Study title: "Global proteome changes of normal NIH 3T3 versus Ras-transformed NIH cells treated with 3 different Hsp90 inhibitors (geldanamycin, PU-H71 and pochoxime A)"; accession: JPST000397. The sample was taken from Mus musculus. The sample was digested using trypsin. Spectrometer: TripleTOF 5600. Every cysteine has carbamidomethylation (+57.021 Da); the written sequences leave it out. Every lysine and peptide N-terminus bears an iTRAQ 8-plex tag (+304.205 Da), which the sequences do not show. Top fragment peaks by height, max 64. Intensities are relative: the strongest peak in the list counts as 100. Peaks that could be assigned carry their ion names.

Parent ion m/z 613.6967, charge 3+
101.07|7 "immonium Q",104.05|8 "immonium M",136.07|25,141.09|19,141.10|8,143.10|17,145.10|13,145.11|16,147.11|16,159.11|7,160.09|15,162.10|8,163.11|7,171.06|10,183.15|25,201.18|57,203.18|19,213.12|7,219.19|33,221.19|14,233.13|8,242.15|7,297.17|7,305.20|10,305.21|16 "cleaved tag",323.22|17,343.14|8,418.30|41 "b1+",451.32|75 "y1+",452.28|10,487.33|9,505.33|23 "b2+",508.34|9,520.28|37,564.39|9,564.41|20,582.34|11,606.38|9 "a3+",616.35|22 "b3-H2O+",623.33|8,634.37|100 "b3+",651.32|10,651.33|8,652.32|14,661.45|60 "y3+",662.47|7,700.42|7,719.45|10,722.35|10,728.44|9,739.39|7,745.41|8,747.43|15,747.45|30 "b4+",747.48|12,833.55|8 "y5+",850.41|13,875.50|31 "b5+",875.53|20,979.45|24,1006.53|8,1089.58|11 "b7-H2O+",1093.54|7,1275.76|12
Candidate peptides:
- ISEIQMTAPLK 99%
Modifications: only the fixed ones
Elemental formula: C68[13C]14H143N19[15N]2O23S
Monoisotopic mass: 1838.0797 Da
Error: -6.2 ppm
From protein: Dystonin (Dst, Q91ZU6)
Protein's organism: Mus musculus
Neutral mass: 1838.068 Da
Residues whose order the peaks leave open: T7-A8, P9-L10